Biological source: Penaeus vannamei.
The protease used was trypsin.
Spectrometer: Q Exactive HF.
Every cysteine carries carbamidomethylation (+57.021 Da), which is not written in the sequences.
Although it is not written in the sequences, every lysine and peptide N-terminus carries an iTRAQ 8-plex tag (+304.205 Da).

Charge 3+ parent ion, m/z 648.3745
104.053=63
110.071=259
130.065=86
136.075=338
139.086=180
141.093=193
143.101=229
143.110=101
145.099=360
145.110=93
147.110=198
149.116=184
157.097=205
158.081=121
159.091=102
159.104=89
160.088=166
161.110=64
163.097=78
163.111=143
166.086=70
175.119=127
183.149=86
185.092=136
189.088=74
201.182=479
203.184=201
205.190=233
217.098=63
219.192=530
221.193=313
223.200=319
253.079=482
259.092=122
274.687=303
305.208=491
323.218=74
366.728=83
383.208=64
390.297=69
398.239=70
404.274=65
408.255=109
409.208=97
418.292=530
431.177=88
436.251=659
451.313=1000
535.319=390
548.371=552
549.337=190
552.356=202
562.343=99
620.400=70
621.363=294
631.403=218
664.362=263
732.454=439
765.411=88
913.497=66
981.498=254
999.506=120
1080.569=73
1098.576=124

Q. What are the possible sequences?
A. IMN[Deamidated]TFSVIPSPK - 99%

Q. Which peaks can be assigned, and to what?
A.
y(1)	451.31
y(2)	548.37
y(2)^2+	274.69
y(4)	732.45
y(4)^2+	366.73
b(1)	418.29
b(2)	549.34
b(3)	664.36
b(4)	765.41
b(6)	999.51
b(7)	1098.58
b(6)-18	981.50
b(7)-18	1080.57
a(1)	390.30
Imm-M	104.05

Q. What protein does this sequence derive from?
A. Tubulin beta chain (tub, A0A3S5HJG4), residues 163 to 174 (shared; other genes: 1).

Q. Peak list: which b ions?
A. b1, b2, b3, b4, b6 and b7.